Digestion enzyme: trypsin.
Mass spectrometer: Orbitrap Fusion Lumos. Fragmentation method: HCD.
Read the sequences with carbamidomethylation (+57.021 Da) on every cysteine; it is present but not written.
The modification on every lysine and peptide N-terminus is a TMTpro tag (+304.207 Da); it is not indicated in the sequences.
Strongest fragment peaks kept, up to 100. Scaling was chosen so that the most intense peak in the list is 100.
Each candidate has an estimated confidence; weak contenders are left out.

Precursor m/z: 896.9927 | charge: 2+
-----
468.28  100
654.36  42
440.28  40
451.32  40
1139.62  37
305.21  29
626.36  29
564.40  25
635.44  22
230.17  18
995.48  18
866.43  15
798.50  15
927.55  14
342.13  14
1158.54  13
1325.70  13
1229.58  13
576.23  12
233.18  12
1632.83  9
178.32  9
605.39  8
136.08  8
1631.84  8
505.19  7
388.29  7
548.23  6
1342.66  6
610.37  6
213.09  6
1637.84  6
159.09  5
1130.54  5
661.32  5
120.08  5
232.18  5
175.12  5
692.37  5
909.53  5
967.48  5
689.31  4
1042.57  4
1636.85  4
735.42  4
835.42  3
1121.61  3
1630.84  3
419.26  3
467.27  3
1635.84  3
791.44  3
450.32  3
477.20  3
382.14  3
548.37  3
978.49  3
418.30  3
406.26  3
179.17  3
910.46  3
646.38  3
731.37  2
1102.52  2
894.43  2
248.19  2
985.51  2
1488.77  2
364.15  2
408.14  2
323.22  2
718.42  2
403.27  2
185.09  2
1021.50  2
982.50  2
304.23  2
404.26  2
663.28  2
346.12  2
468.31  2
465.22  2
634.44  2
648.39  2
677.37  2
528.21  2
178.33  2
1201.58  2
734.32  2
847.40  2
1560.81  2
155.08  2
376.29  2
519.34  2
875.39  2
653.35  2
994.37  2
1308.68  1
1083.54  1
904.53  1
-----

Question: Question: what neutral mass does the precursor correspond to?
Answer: Neutral mass = 2 × (m/z − 1.00728) = 1791.971 Da.

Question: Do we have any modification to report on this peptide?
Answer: No.

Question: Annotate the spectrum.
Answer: 451.32 [y1 +K], 564.40 [y2 +L], 635.44 [y3 +A], 798.50 [y4 +Y], 927.55 [y5 +E], 1042.57 [y6 +D], 1139.62 [y7 +P], 1325.70 [y8 +W], 468.28 [b1 +Y], 654.36 [b2 +W], 866.43 [b4 +PD], 995.48 [b5 +E], 1158.54 [b6 +Y], 1229.58 [b7 +A], 1342.66 [b8 +L], 909.53 [y5-H2O], 1121.61 [y7-H2O], 1308.68 [y8-NH3], 440.28 [a1], 626.36 [a2], 967.48 [a5], 1130.54 [a6], 1201.58 [a7], 185.09 [internal-PD-CO], 213.09 [internal-PD], 342.13 [internal-PDE], 364.15 [internal-EYA], 408.14 [internal-DEY], 505.19 [internal-PDEY], 528.21 [internal-WPDE], 576.23 [internal-PDEYA], 689.31 [internal-PDEYAL], 136.08 [imm. Y], 159.09 [imm. W], 305.21 [tag ion]

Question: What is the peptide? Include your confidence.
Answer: YWPDEYALK (confidence 99%)